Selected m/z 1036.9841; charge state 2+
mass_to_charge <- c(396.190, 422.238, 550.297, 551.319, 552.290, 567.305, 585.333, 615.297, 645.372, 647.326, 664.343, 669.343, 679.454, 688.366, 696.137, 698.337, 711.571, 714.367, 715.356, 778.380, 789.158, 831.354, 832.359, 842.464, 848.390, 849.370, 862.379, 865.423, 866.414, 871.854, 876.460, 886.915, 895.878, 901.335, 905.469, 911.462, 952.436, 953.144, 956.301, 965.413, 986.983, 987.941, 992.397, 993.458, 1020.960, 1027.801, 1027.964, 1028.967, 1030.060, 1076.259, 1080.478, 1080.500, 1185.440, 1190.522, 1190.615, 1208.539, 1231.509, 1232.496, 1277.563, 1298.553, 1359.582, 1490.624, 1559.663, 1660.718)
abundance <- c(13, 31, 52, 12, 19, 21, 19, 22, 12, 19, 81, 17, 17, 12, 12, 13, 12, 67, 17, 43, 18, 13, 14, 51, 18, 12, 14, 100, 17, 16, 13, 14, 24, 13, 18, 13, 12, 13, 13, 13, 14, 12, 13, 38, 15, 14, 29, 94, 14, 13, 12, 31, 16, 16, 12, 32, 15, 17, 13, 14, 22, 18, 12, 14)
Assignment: VALETAEKC[+47.9847]SQSNNQFQK (prob. 90%)
Theoretical neutral mass: 2071.9480 Da
Error: +2.7 ppm
Intensity explained: 51%
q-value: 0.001
Source protein: Active breakpoint cluster region-related protein (ABR, Q12979)
Observed mass: 2071.954 Da
Order not fixed by the main ion series: V1-E4, F16-K18
Fragment matches: 422.238 y3 | 550.297 y4 | 567.305 b6-H2O | 585.333 b6 | 647.326 y5-NH3 | 664.343 y5 | 714.367 b7 | 778.380 y6 | 842.464 b8 | 848.390 y7-NH3 | 865.423 y7 | 993.458 b9 | 1027.964 prec-H2O 2+ | 1080.478 b10 | 1080.500 y9 | 1190.522 b11-H2O | 1208.539 b11 | 1231.509 y10 | 1277.563 b12-H2O | 1359.582 y11 | 1559.663 y13 | 1660.718 y14

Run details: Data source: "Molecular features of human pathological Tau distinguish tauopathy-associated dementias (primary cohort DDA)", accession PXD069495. The specimen is from Homo sapiens. The sample: material: cerebral cortex; clinical group: chronic traumatic encephalopathy; extract: sarkosyl-insoluble fraction. Cleaved with trypsin. The peptides were measured on timsTOF Pro.